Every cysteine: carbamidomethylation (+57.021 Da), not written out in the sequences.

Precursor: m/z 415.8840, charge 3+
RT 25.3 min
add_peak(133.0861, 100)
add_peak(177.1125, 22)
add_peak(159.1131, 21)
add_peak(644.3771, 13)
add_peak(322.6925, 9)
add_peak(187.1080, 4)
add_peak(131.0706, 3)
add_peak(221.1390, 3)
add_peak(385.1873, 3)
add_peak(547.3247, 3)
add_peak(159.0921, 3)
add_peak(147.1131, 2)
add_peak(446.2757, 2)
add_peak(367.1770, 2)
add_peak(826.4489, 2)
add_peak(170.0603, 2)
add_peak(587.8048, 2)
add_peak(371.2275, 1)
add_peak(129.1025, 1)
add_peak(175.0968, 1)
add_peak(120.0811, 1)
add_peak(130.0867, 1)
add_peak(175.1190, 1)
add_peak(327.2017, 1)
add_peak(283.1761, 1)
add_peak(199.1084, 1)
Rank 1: AGGPHLEYFVR 90%
Calculated mass: 1244.6302 Da
Precursor mass error: -0.0 ppm
Bonds covered: 3 of 10
Protein match: Tyrosine 3-monooxygenase (TH, P07101)
Position in protein: 154-164
Order not shown by the fragments: G2-H5, L6-V10
Ion assignments:
y1 175.1190
y6 826.4489
y10²⁺ 587.8048
imm(F) 120.0811

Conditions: Derived from Homo sapiens. Conditions of this sample: material: stress granule immunoprecipitate; genotype: FUS P525L; treatment: anti-GFP pull-down (GFP-G3BP1); stress: sodium arsenite 0.5 mM. Proteins were subjected to digestion with trypsin. The measurements used Orbitrap Exploris 480 as the mass spectrometer and HCD for fragmentation.